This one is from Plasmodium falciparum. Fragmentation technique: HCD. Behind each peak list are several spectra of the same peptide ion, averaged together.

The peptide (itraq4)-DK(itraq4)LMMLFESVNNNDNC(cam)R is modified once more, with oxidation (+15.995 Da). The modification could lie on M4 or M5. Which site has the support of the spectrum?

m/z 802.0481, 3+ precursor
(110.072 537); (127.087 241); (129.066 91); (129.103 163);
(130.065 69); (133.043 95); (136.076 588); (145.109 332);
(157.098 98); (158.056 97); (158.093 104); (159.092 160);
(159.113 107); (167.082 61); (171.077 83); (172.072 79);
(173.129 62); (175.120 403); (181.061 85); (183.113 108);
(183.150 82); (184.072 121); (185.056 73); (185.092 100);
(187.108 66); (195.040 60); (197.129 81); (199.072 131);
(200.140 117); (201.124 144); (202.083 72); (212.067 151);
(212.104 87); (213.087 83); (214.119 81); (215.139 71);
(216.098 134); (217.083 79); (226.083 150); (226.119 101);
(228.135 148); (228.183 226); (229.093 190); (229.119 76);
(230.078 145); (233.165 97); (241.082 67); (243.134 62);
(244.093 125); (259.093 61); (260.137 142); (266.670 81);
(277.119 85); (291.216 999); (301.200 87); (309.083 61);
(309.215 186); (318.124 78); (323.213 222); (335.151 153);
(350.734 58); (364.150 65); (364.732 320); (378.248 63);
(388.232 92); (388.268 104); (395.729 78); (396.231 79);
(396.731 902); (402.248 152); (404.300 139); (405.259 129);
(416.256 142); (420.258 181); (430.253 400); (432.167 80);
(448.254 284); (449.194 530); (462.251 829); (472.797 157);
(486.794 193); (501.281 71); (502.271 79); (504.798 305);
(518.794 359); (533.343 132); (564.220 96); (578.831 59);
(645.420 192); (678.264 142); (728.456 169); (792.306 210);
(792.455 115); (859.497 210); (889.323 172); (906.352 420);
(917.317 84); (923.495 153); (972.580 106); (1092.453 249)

M4 is the modified position, so the peptide reads (itraq4)-DK(itraq4)LM(ox)MLFESVNNNDNC(cam)R. A fit to b4++ at 396.731 and b4+ at 792.455 is obtained with M4 and not with M5.

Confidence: confident, 98%
Peaks accounted for: 133.04 = immonium C(cam) | 145.11 = whole tag | 158.09 = y1-NH3+ | 175.12 = y1+ | 260.14 = b1+ | 266.67 = b2++ | 318.12 = y2-NH3+ | 323.21 = b3++ | 335.15 = y2+ | 364.15 = FES internal | 396.73 = b4++ | 432.17 = y3-NH3+ | 449.19 = y3+ | 462.25 = b5++ | 518.79 = b6++ | 564.22 = y4+ | 645.42 = b3+ | 678.26 = y5+ | 728.46 = b4-CH4SO+ | 792.31 = y6+ | 792.46 = b4+ | 859.50 = b5-CH4SO+ | 889.32 = y7-NH3+ | 906.35 = y7+ | 923.50 = b5+ | 972.58 = b6-CH4SO+ | 1092.45 = y9+